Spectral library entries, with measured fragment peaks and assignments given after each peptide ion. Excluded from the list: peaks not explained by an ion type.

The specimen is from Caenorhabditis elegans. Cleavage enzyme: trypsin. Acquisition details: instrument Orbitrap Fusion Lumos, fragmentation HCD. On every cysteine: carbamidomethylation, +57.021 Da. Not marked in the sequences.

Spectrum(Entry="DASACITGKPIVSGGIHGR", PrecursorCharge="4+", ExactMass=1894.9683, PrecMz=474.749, peak_list={133.043: (15, "imm. C(cam)"), 159.077: (85, "a2+"), 175.119: (7, "y1+"), 183.149: (19, "int(PI-CO)"), 186.124: (22, "int(GK)"), 187.072: (36, "b2+"), 204.080: (5, "int(AC-CO)"), 211.144: (9, "int(PI)"), 232.076: (10, "int(AC)"), 232.142: (7, "y2+"), 246.128: (25, "int(CI-CO)"), 256.093: (11, "b3-H2O+"), 274.123: (7, "int(CI)"), 287.172: (14, "int(TGK)"), 319.108: (15, "int(SAC)"), 331.528: (9, "y10+++"), 342.184: (26, "y7++"), 369.201: (16, "y3+"), 375.169: (6, "int(CIT)"), 391.718: (7, "y8++"), 426.919: (5, "y13+++"), 496.788: (35, "y10++"), 517.953: (10, "y15+++"), 539.309: (12, "y5+"), 560.837: (10, "y11++"), 589.347: (8, "y12++"), 596.331: (30, "y6+"), 639.871: (38, "y13++"), 683.361: (84, "y7+"), 696.412: (21, "y14++"), 776.426: (12, "y15++"), 782.431: (45, "y8+"), 895.517: (7, "y9+"), 992.567: (100, "y10+")})
Match confidence: 0.99

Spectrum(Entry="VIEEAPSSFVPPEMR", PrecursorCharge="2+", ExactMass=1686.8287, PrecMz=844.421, peak_list={175.119: (4, "y1+"), 185.166: (14, "a2+"), 213.161: (11, "b2+"), 243.135: (4, "int(IE)"), 259.094: (5, "int(EE)"), 306.161: (9, "y2+"), 312.122: (5, "int(EEA-H2O)"), 330.132: (11, "int(EEA)"), 342.205: (5, "b3+"), 372.176: (4, "int(IEE)"), 419.195: (5, "int(PSSF)"), 443.215: (3, "int(IEEA)"), 471.247: (6, "b4+"), 514.290: (3, "a5+"), 532.251: (3, "y4+"), 542.286: (4, "b5+"), 611.305: (2, "y5-H2O+"), 612.285: (9, "y5-NH3+"), 629.312: (64, "y5+"), 728.380: (9, "y6+"), 875.443: (8, "y7+"), 962.482: (8, "y8+"), 1049.519: (8, "y9+"), 1128.548: (3, "y10-H2O+"), 1146.567: (100, "y10+"), 1217.608: (14, "y11+"), 1328.646: (2, "y12-H2O+"), 1346.642: (8, "y12+"), 1475.690: (9, "y13+")})
Match confidence: 0.99

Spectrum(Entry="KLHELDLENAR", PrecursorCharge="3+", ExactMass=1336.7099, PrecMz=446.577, peak_list={110.072: (13, "imm. H"), 158.093: (10, "y1-NH3+"), 175.120: (42, "y1+"), 215.140: (13, "int(EL-CO)"), 243.136: (14, "int(EL)"), 246.158: (18, "y2+"), 251.152: (11, "int(LH)"), 343.175: (11, "y3-NH3+"), 360.199: (77, "y3+"), 368.707: (25, "b6++"), 379.247: (15, "b3+"), 380.195: (11, "int(LHE)"), 471.237: (30, "y4-H2O+"), 472.223: (9, "y4-NH3+"), 489.246: (100, "y4+"), 491.265: (19, "b4-NH3+"), 495.225: (18, "int(HELD)"), 508.294: (11, "b4+"), 602.330: (44, "y5+"), 717.358: (48, "y6+"), 719.372: (20, "b6-NH3+"), 736.401: (28, "b6+")})
Match confidence: 0.99

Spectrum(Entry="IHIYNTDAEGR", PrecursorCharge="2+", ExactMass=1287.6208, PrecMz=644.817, peak_list={110.072: (4, "imm. H"), 223.156: (20, "a2+"), 232.142: (7, "y2+"), 251.152: (75, "b2+"), 364.237: (24, "b3+"), 432.222: (14, "y4+"), 529.255: (6, "b9++"), 588.280: (36, "y10++"), 762.345: (15, "y7+"), 925.407: (83, "y8+"), 1038.492: (100, "y9+")})
Match confidence: 0.99

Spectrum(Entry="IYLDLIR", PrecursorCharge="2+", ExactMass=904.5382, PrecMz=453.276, peak_list={136.076: (31, "imm. Y"), 175.119: (22, "y1+"), 229.119: (4, "int(LD)"), 249.160: (50, "a2+"), 271.178: (5, "y2-NH3+"), 277.155: (13, "b2+"), 288.204: (5, "y2+"), 342.202: (6, "int(LDL)"), 401.289: (33, "y3+"), 505.268: (4, "b4+"), 516.316: (32, "y4+"), 629.400: (100, "y5+"), 792.463: (59, "y6+")})
Match confidence: 0.99